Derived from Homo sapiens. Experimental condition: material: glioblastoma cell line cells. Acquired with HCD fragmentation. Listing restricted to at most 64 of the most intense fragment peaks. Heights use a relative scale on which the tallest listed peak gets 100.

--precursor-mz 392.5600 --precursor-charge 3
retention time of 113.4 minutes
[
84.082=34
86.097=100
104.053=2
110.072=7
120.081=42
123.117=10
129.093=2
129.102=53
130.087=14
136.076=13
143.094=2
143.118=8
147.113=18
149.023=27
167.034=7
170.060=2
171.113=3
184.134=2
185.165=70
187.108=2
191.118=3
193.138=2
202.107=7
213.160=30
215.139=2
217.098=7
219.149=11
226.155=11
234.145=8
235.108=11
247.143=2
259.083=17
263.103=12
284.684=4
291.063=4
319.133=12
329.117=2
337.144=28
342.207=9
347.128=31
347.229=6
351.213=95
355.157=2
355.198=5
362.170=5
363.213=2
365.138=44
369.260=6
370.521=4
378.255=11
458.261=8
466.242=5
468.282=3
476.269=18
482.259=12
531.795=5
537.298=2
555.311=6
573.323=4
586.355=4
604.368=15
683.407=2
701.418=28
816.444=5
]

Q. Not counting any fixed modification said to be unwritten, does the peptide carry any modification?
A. Nope.

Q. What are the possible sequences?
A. LVFDPKELSK
Probability correct: 99%

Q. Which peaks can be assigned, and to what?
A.
147.113,y1
234.145,y2
347.229,y3
476.269,y4
604.368,y5
701.418,y6
351.213,y6²⁺
816.444,y7
482.259,y8²⁺
531.795,y9²⁺
213.160,b2
129.102,y1-H2O
130.087,y1-NH3
458.261,y4-H2O
586.355,y5-H2O
683.407,y6-H2O
342.207,y6-H2O²⁺
185.165,a2
219.149,internal-VF-CO
226.155,internal-PK
235.108,internal-FD-CO
247.143,internal-VF
263.103,internal-FD
355.198,internal-PKE
362.170,internal-VFD
468.282,internal-PKEL
555.311,internal-PKELS
84.082,imm(K-NH3)
86.097,imm(L/I)
120.081,imm(F)

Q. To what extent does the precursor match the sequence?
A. Calculated m/z 392.5605 implies an error of -1.4 ppm.